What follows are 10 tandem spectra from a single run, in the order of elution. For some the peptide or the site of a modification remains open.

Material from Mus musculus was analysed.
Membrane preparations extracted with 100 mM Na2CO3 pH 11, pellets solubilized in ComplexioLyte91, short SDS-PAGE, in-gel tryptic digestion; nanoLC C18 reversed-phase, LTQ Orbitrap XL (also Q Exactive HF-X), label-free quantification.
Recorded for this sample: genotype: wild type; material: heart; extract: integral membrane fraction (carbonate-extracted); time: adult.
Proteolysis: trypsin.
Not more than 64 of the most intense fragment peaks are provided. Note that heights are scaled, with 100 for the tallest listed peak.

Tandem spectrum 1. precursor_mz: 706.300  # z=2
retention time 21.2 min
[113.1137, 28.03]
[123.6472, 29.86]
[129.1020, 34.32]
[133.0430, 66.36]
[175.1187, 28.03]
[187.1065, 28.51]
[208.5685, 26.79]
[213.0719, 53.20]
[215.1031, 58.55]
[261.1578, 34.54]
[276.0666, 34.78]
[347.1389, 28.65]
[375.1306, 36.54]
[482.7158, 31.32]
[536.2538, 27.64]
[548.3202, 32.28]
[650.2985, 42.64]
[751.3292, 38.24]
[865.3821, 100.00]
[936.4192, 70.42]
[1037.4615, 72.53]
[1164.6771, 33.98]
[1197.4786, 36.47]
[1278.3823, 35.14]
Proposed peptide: VDC(cam)TANTNTC(pam)NK (moderate, 70%)
Precursor neutral mass: 1410.585 Da
Marked peaks:
865.3821  y7
1037.4615  y9
936.4192  y8
133.0430  immonium C(cam)
215.1031  b2
650.2985  y5
751.3292  y6
375.1306  b3
1197.4786  y10
276.0666  internal-DC(cam)
261.1578  y2
129.1020  y1-H2O
347.1389  a3
187.1065  a2
536.2538  y4

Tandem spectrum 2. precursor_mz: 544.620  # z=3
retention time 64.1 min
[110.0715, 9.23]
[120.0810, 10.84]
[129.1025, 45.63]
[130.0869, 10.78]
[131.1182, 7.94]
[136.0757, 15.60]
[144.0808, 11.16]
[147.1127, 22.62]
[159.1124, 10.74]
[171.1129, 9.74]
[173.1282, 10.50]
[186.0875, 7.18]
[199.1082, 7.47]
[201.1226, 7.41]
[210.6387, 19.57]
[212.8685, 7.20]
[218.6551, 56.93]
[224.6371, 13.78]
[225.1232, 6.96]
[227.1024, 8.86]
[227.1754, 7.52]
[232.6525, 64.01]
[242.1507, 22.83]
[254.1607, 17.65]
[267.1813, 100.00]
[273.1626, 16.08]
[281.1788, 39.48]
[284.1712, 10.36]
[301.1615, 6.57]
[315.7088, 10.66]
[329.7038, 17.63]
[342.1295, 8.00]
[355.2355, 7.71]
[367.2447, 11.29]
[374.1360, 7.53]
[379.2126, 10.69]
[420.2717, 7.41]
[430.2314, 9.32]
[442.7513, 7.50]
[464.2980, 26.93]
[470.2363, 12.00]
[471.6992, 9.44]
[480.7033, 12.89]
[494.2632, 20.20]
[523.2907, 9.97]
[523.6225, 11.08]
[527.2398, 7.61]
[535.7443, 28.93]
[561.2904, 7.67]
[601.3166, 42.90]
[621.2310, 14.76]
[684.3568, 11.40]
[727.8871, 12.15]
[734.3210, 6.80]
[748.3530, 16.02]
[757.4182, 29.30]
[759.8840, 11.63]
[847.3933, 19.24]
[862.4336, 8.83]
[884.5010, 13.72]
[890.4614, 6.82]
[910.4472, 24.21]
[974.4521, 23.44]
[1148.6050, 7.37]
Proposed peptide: LPRPPPPEM(ox)PES(fo)LK (high, 85%)
Mods: oxidation on M9 and formylation on S12; Share of listed intensity explained: 41%; Source protein: Solute carrier family 25 member 3 (Slc25a3, Q8VEM8); Precursor neutral mass: 1630.838 Da
Marked peaks:
232.6525  b4++
129.1025  y1-H2O
601.3166  y5
281.1788  b5++
464.2980  b4
910.4472  y8-CH4SO
974.4521  y8
147.1127  y1
329.7038  b6++
748.3530  y6
884.5010  b8
727.8871  y13-CH4SO++
759.8840  y13++
684.3568  y6-CH4SO
367.2447  b3
523.6225  prec-CH4SO+++ isotope
130.0869  y1-NH3
523.2907  prec-CH4SO+++
342.1295  internal-PES(fo)
374.1360  internal-PEM(ox)
442.7513  b8++
301.1615  y5++

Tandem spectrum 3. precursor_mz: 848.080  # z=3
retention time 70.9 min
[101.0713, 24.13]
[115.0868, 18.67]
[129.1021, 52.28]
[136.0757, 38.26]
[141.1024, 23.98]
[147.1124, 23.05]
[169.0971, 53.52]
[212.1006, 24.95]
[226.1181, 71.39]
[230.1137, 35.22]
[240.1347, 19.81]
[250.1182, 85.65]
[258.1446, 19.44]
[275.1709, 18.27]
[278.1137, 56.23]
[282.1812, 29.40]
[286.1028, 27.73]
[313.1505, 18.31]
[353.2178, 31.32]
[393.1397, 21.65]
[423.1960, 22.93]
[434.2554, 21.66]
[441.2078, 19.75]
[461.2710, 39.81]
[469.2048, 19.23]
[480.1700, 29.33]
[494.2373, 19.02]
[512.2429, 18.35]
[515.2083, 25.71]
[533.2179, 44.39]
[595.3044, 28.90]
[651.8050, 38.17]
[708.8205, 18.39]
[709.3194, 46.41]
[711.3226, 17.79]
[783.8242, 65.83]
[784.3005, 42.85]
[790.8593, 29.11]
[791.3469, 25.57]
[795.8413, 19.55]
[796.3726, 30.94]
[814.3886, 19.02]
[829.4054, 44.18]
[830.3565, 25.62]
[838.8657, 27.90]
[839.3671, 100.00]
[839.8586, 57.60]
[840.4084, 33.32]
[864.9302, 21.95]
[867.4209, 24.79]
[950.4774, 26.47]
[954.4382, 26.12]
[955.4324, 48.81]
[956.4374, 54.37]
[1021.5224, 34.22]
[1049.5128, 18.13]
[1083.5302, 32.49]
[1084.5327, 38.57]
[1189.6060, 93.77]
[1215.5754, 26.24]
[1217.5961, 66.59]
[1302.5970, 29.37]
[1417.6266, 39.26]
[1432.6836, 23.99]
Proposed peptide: DSTQTPAIAPQS(fo)QPAATDSSVSVQK (low, 40%)
Precursor neutral mass: 2541.218 Da
Marked peaks:
1189.6060  y12
129.1021  y1-H2O
533.2179  b5
829.4054  y16++
461.2710  y4
1021.5224  y10
353.2178  internal-PAIA
796.3726  b8-H2O
282.1812  internal-PAI
595.3044  y12++
286.1028  b3-H2O
950.4774  y9
515.2083  b5-H2O
867.4209  b9-H2O
101.0713  immonium Q
1432.6836  y14
147.1124  y1
864.9302  y17++
240.1347  internal-PAA
258.1446  y2-NH3
469.2048  internal-PQS(fo)Q
814.3886  b8
275.1709  y2

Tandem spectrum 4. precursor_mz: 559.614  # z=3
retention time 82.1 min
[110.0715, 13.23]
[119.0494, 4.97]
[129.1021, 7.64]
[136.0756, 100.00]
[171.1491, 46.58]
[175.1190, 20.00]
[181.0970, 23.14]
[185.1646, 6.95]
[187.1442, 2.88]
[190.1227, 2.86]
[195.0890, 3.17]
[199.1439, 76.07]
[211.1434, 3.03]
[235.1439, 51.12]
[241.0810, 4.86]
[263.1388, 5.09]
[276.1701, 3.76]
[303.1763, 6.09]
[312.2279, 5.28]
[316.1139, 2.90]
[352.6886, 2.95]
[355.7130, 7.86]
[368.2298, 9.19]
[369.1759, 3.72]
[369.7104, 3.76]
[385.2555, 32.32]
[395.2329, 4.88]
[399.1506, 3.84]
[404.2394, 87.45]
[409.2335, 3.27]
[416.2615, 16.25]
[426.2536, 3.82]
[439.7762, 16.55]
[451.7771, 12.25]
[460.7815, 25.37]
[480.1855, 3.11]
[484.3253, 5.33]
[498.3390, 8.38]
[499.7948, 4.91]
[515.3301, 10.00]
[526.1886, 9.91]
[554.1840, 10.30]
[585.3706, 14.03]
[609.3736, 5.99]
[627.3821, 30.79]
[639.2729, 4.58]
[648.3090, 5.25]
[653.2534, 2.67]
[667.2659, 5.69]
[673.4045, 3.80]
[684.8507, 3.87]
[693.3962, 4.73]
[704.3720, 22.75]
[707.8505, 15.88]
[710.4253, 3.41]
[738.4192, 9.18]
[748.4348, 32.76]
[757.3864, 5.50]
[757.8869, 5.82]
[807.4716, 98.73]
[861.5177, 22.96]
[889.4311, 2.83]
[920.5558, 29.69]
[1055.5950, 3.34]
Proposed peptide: YVDS(fo)EGHLYTVPIR (high, 85%)
Mods: formylation on S4; Share of listed intensity explained: 34%; Source protein: Caveolin-1 (Cav1, P49817); Precursor neutral mass: 1675.820 Da
Marked peaks:
136.0756  immonium Y
235.1439  a2
748.4348  y6
385.2555  y3
861.5177  y7
175.1190  y1
707.8505  y12++
585.3706  y5
110.0715  immonium H
368.2298  y3-NH3
757.8869  y13++ isotope
757.3864  y13++
484.3253  y4
263.1388  b2
499.7948  y8++
1055.5950  y9

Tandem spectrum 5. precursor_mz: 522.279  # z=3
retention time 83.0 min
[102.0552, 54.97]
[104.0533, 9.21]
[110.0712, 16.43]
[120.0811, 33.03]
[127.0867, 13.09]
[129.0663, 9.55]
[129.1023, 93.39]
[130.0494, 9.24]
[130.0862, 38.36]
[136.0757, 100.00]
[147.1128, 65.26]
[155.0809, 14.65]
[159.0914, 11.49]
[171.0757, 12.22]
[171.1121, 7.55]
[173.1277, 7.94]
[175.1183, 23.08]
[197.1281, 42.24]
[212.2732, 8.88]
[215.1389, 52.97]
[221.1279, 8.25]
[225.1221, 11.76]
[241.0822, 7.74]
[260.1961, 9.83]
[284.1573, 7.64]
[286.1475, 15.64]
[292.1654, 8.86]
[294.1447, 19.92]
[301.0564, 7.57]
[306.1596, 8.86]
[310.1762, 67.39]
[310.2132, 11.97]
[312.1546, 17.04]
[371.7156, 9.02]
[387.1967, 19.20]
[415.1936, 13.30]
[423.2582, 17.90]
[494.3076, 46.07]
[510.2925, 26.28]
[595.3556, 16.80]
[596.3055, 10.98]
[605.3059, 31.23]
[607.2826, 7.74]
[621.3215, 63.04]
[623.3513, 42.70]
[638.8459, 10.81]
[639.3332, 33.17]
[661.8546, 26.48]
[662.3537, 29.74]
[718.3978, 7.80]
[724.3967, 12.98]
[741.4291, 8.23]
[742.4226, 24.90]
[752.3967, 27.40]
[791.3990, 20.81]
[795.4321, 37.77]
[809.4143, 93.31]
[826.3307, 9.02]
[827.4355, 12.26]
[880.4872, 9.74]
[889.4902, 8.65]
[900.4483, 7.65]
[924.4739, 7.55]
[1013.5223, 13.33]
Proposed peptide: ELIREEGVT(fo)SLYK (high, 85%)
Mods: formylation on T9; Share of listed intensity explained: 67%; Source protein: Mitochondrial carnitine/acylcarnitine carrier protein (Slc25a20, Q9Z2Z6); Precursor neutral mass: 1563.815 Da
Marked peaks:
136.0757  immonium Y
129.1023  y1-H2O
809.4143  b7-H2O
310.1762  y2
147.1128  y1
621.3215  y5-H2O
102.0552  a1
215.1389  a2
494.3076  b4-H2O
623.3513  b5-H2O
130.0862  y1-NH3
795.4321  y7
639.3332  y5
605.3059  y10++
662.3537  y11++ isotope
752.3967  b6-H2O
661.8546  y11++
510.2925  y4
423.2582  y3
415.1936  internal-REE
827.4355  b7
225.1221  b2-H2O
596.3055  y10-H2O++
292.1654  y2-H2O
718.3978  y12++
924.4739  y8

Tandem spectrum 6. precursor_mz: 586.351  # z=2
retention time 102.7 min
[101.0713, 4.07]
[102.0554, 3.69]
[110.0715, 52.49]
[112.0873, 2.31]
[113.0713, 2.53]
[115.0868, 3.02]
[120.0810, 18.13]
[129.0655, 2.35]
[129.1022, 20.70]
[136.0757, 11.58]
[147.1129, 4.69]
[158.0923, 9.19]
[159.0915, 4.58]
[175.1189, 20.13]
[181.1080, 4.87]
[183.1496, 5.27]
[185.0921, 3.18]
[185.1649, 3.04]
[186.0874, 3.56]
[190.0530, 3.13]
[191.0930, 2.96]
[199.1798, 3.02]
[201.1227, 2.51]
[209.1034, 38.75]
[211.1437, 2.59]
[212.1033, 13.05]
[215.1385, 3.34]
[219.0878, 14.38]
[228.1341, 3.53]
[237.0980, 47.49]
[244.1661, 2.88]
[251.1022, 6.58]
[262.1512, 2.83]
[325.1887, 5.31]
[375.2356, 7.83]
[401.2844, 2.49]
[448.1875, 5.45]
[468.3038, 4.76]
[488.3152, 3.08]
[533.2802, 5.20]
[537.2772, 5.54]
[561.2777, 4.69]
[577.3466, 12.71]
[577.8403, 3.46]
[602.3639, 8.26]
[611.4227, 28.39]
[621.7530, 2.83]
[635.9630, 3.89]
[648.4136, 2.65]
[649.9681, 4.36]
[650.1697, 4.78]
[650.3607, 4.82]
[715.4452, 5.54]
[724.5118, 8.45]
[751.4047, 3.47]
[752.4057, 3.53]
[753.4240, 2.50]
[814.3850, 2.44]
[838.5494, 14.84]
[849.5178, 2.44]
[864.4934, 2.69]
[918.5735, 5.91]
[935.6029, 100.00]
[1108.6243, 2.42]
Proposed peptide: (fo)-AHPNLPILIR (moderate, 70%)
Precursor neutral mass: 1170.687 Da
Marked peaks:
935.6029  y8
110.0715  immonium H
237.0980  b2
209.1034  a2
611.4227  y5
175.1189  y1
838.5494  y7
219.0878  b2-H2O
212.1033  internal-PN
577.3466  prec-H2O++
158.0923  y1-NH3
724.5118  y6
918.5735  y8-NH3
325.1887  internal-PNL
183.1496  internal-LP-CO
533.2802  a5
468.3038  y8++
561.2777  b5
228.1341  internal-NL
577.8403  prec-NH3++
211.1437  internal-LP
401.2844  y3
112.0873  immonium R-NH3

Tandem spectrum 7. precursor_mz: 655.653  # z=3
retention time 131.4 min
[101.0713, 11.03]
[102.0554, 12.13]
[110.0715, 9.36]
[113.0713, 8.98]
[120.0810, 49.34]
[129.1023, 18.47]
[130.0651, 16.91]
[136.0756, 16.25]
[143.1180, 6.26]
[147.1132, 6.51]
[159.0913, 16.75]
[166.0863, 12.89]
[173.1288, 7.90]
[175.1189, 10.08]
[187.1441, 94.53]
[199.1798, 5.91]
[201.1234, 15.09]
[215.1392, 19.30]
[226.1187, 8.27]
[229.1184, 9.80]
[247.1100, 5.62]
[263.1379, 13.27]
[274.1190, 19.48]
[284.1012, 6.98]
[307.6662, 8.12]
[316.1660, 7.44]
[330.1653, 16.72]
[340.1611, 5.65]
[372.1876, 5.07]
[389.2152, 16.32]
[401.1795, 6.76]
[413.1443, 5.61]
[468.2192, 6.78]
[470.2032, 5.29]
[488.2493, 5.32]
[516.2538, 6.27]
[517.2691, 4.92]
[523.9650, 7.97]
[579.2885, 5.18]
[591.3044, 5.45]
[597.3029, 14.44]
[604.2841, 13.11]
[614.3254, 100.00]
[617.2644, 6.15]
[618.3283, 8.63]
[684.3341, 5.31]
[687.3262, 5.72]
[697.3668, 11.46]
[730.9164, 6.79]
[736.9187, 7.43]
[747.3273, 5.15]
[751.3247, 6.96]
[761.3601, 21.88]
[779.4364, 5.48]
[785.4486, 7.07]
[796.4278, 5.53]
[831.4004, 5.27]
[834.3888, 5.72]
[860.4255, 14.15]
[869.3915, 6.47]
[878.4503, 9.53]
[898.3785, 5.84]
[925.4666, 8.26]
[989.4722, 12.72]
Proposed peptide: TIDWVS(fo)FVEVM(ox)PQNQK (very low, 35%)
Precursor neutral mass: 1963.937 Da
Marked peaks:
614.3254  y5
187.1441  a2
120.0810  immonium F
761.3601  y6
215.1392  b2
129.1023  y1-H2O
159.0913  immonium W
330.1653  b3
389.2152  y3
201.1234  internal-ID-CO
597.3029  b5-H2O
860.4255  y7
989.4722  y8
102.0554  immonium E
697.3668  y6-CH4SO
101.0713  immonium Q
229.1184  internal-ID
226.1187  internal-PQ
307.6662  y5++
468.2192  internal-PQNQ
401.1795  internal-DWV
147.1132  y1
340.1611  internal-PQN
247.1100  internal-VM(ox)
796.4278  y7-CH4SO
372.1876  y3-NH3
517.2691  y4

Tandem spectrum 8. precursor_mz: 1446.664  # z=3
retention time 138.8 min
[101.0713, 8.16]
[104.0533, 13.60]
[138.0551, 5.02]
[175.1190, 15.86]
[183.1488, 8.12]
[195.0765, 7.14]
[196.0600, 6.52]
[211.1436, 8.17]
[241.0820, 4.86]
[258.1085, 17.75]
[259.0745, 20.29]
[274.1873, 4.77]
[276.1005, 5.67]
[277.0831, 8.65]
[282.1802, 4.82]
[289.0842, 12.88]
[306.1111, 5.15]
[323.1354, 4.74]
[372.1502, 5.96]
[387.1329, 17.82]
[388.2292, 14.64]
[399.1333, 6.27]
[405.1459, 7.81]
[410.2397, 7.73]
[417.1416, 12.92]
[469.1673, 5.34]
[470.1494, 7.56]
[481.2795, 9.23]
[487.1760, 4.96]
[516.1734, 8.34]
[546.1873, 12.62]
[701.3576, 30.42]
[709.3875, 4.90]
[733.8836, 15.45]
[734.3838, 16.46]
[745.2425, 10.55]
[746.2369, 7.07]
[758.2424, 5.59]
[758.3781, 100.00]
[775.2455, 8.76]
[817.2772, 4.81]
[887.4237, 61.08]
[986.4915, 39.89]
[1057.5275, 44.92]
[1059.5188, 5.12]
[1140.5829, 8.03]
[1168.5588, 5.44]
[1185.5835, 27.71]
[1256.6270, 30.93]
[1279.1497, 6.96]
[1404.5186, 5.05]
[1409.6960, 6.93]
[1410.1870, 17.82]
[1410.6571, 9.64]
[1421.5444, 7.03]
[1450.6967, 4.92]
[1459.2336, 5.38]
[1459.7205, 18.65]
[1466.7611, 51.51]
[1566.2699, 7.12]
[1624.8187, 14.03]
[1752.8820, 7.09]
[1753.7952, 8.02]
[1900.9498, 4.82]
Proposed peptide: (fo)-EMQENDASM(ox)QNVVFDYLHATAFQGTPLAQAVEGPSENVR (moderate, 75%)
Precursor neutral mass: 4336.970 Da
Marked peaks:
758.3781  y7
887.4237  y8
1466.7611  y14
1057.5275  y10
986.4915  y9
1256.6270  y12
701.3576  y6
1185.5835  y11
1410.1870  y26++ isotope
258.1085  internal-QE
734.3838  y14++ isotope
175.1190  y1
733.8836  y14++
388.2292  y3
1624.8187  y16
104.0533  immonium M
417.1416  b3
289.0842  b2
546.1873  b4
481.2795  internal-PLAQA
775.2455  b6
211.1436  internal-PL
101.0713  immonium Q
183.1488  internal-PL-CO
1140.5829  y22++
410.2397  internal-PLAQ
1752.8820  y17
1421.5444  b12
1409.6960  y26++
399.1333  b3-H2O
372.1502  internal-QEN
276.1005  internal-M(ox)Q
1168.5588  y11-NH3
1459.2336  y27++
306.1111  internal-ASM(ox)
1404.5186  b12-NH3
487.1760  internal-QEND
1450.6967  y27-NH3++
282.1802  internal-PLA
274.1873  y2

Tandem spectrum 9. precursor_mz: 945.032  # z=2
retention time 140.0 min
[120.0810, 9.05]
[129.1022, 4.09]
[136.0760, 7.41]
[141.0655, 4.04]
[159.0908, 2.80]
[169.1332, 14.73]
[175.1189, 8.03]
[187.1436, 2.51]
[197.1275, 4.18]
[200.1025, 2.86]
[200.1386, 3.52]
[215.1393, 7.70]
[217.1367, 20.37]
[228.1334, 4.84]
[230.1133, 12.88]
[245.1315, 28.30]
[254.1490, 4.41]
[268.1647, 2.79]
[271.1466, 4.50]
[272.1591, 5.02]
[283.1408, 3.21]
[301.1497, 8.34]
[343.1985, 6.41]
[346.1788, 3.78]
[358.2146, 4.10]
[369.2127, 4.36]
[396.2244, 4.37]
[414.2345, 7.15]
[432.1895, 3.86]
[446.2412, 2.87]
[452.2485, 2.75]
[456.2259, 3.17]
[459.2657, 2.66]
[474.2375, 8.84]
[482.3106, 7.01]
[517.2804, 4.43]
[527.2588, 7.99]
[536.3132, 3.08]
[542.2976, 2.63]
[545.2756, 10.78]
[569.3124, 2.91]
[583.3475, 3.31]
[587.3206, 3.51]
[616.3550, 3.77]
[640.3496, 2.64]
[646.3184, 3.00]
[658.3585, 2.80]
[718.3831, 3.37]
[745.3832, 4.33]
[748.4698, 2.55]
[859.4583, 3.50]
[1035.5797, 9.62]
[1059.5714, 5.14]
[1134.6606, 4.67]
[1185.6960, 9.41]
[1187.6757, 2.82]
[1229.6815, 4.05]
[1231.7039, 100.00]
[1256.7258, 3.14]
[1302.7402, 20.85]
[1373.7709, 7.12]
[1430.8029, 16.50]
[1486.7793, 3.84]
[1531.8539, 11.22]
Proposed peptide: LMITGAAPVS(fo)ATVLTFLR (low, 55%); alternatively LMITGAAPVSAT(fo)VLTFLR (very low, 30%)
Too few site-determining ions to place the modification firmly.
Source protein: Long-chain-fatty-acid--CoA ligase 1 (Acsl1, P41216); Precursor neutral mass: 1888.049 Da
Marked peaks, taking the likeliest candidate:
1231.7039  y11
245.1315  b2
1302.7402  y12
217.1367  a2
1430.8029  y14
169.1332  internal-PV-CO
230.1133  internal-TGA
1531.8539  y15
1035.5797  y9
120.0810  immonium F
301.1497  internal-TGAA
175.1189  y1
215.1393  internal-IT
1373.7709  y13
343.1985  internal-ITGA
272.1591  internal-ITG
1134.6606  y10
254.1490  internal-ITG-H2O
197.1275  internal-PV
358.2146  b3
346.1788  internal-MIT
616.3550  y11++
587.3206  b6
536.3132  y4
569.3124  b6-H2O
200.1025  internal-GAA
658.3585  b7
268.1647  internal-APV
459.2657  b4
640.3496  b7-H2O
748.4698  y6
187.1436  internal-IT-CO

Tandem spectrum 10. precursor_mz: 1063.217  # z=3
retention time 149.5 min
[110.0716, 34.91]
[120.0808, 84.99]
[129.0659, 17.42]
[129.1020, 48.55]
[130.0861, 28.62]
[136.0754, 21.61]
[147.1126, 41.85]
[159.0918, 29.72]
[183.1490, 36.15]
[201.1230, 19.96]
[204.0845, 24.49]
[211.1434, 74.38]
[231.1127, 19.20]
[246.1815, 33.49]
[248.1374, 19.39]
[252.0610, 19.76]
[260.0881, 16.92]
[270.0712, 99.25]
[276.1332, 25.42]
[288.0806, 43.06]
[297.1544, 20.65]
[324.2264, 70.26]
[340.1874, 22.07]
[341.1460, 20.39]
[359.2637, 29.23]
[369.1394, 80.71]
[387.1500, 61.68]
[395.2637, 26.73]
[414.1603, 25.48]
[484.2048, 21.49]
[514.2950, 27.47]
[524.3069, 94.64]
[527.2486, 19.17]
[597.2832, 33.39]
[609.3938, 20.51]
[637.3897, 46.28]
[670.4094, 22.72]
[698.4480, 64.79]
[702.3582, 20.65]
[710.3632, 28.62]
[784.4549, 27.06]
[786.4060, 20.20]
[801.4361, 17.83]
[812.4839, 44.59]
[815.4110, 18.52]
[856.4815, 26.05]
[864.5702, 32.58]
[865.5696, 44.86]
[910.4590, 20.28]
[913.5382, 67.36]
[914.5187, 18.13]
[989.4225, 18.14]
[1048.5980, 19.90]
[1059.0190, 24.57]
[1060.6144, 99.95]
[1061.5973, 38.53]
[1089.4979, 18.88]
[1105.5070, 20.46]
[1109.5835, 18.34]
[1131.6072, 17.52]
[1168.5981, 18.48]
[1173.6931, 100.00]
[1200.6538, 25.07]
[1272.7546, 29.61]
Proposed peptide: (fo)-DGSVPLLAEIFAGGC(cam)AGGSQVIFTNPLEIVK (moderate, 65%); alternatively DGS(fo)VPLLAEIFAGGC(cam)AGGSQVIFTNPLEIVK (very low, 25%)
Too few site-determining ions to place the modification firmly.
Source protein: Electrogenic aspartate/glutamate antiporter SLC25A13, mitochondrial (Slc25a13, Q9QXX4); Precursor neutral mass: 3186.629 Da
Marked peaks, taking the likeliest candidate:
1173.6931  y10
1060.6144  y9
270.0712  b3-H2O
524.3069  internal-PLLAE
120.0808  immonium F
369.1394  b4-H2O
211.1434  internal-PL
324.2264  internal-PLL
913.5382  y8
698.4480  y6
387.1500  b4
129.1020  y1-H2O
637.3897  internal-PLLAEI
812.4839  y7
288.0806  b3
147.1126  y1
183.1490  internal-PL-CO
246.1815  y2
597.2832  b6
1272.7546  y11
359.2637  y3
130.0861  y1-NH3
710.3632  b7
395.2637  internal-PLLA
276.1332  internal-FAG
340.1874  internal-PLE
484.2048  b5
910.4590  b9
801.4361  y15++
129.0659  internal-AG
260.0881  a3